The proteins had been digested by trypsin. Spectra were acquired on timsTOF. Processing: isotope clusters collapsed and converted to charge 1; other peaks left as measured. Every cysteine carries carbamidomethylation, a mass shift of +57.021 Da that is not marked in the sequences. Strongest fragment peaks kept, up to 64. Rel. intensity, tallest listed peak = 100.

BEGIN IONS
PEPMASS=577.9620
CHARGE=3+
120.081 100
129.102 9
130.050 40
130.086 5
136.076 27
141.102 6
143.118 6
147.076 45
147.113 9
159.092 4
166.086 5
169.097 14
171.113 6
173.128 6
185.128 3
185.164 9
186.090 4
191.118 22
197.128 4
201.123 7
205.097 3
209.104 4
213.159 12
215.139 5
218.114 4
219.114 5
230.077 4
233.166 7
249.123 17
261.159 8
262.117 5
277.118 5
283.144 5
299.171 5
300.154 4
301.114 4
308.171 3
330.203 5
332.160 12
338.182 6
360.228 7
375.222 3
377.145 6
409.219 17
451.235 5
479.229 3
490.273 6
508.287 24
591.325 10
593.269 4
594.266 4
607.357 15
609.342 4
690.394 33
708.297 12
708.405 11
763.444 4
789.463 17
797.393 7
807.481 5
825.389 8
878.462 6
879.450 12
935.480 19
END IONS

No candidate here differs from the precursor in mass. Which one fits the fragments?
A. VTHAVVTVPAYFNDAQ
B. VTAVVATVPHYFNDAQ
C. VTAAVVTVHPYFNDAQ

(A)
A count of matched b and y ions gives 8 for A, 3 for B and 3 for C.

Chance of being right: 99%
Peak labels: immonium F (120.081), y1 (147.076), y1-17 (130.050), b7-18 (690.394), immonium Y (136.076), b5 (508.287), b4 (409.219), b8-18 (789.463), b6 (607.357), internal-PA (169.097), internal-PAY (332.160), internal-PAYFND (708.297), b7 (708.405), b2 (201.123), b5-18 (490.273), internal-PA-28 (141.102), b3 (338.182), a2 (173.128), internal-AV (171.113), internal-FND (377.145), internal-AV-28 (143.118), internal-FN (262.117), y2 (218.114), internal-HA (209.104), internal-ND (230.077), internal-VP (197.128), internal-NDA (301.114), internal-PAYFN (593.269), internal-PAYF (479.229), internal-HAV (308.171)